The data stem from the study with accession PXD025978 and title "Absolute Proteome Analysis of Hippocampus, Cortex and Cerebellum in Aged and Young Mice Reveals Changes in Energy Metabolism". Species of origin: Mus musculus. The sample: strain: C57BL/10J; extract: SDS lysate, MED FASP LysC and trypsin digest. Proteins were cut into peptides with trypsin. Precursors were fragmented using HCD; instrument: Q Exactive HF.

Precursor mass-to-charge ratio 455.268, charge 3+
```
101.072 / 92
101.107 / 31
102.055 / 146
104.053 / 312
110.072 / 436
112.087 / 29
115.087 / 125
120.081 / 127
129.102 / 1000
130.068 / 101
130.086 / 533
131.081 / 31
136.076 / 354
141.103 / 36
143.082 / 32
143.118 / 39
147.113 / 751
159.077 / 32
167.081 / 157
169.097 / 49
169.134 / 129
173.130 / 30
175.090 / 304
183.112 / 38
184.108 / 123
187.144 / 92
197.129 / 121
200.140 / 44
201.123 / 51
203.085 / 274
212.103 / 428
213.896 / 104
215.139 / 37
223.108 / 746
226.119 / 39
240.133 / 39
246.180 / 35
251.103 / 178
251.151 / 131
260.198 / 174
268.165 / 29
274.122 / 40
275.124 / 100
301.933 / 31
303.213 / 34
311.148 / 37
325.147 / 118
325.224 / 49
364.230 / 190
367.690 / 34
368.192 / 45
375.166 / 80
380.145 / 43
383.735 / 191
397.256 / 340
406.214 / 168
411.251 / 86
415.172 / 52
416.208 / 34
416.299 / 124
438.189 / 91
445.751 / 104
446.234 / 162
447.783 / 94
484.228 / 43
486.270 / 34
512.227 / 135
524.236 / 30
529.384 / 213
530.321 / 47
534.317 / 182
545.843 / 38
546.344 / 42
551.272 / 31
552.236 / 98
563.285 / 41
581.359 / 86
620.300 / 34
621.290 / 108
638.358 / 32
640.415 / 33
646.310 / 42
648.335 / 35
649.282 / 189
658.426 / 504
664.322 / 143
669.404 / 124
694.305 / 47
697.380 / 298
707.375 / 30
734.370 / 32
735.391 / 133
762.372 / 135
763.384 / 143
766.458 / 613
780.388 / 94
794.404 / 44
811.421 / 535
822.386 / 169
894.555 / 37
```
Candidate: MAAPVKPPATRPK, probability 98%
Modifications: none
Chemical formula: C61H106N18O15S
Intensity explained: 33%
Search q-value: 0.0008
Species: Mus musculus
Fragment assignments:
129.102 y1-18
147.113 y1
766.458 y7
130.086 y1-17
104.053 immonium M
175.090 a2
203.085 b2
383.735 y7^2+
364.230 y10^3+
669.404 y6
447.783 y8^2+
581.359 y11^2+
325.224 int(PVK)
546.344 y10^2+ M+1
274.122 b3
240.133 int(AAP)
545.843 y10^2+
894.555 y8
101.107 immonium K
268.165 int(APV)
112.087 immonium R-17